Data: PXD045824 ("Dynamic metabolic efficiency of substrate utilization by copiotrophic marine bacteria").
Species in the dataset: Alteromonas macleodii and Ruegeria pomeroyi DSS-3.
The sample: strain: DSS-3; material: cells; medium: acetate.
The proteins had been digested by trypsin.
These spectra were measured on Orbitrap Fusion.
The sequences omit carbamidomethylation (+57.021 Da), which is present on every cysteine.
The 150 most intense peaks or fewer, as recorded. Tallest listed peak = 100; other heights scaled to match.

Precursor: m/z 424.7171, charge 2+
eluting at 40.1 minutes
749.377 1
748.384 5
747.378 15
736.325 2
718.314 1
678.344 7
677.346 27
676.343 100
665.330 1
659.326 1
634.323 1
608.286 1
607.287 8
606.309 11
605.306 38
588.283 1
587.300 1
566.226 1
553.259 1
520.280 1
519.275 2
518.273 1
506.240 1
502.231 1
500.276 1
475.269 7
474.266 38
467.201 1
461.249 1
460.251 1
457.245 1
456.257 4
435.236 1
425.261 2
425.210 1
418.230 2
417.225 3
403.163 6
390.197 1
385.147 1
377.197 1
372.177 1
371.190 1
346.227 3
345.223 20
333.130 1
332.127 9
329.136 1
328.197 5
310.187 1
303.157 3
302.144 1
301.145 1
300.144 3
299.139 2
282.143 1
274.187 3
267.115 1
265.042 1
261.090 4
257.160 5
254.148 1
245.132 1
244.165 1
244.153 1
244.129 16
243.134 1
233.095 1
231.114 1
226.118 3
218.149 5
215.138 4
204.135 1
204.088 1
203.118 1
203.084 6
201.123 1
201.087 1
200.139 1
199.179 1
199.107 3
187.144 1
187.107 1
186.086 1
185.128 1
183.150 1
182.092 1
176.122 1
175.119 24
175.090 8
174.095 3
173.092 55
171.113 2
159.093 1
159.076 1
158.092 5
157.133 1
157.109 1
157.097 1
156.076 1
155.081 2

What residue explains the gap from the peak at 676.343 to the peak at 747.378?
Observed 71.035, residue mass 71.037, matched to alanine (A).

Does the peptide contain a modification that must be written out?
No.

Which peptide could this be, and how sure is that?
TAAMEAVR
Estimated probability: 0.99

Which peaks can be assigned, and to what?
155.081: b2-H2O | 157.109: y1-H2O | 158.092: y1-NH3 | 159.093: y1-NH3 iso1 | 171.113: int. AV | 173.092: b2 | 174.095: b2 iso1 | 175.090: int. AM-CO | 175.119: y1 | 176.122: y1 iso1 | 201.087: int. EA | 203.084: int. AM | 204.088: int. AM iso1 | 226.118: b3-H2O | 233.095: int. ME-CO | 244.129: b3 | 245.132: b3 iso1 | 257.160: y2-NH3 | 261.090: int. ME | 274.187: y2 | 303.157: y5 2+ | 328.197: y3-NH3 | 332.127: int. AME | 333.130: int. AME iso1 | 345.223: y3 | 346.227: y3 iso1 | 403.163: int. AAME | 456.257: y4-H2O | 474.266: y4 | 475.269: y4 iso1 | 587.300: y5-H2O | 588.283: y5-NH3 | 605.306: y5 | 606.309: y5 iso1 | 676.343: y6 | 677.346: y6 iso1 | 678.344: y6 iso2 | 747.378: y7 | 748.384: y7 iso1
Another precursor seems to contribute: LETEMAR, charge 2, m/z 425.21; its peaks: 243.134: b2 | 377.197: y3 | 506.240: y4 | 607.287: y5 | 736.325: y6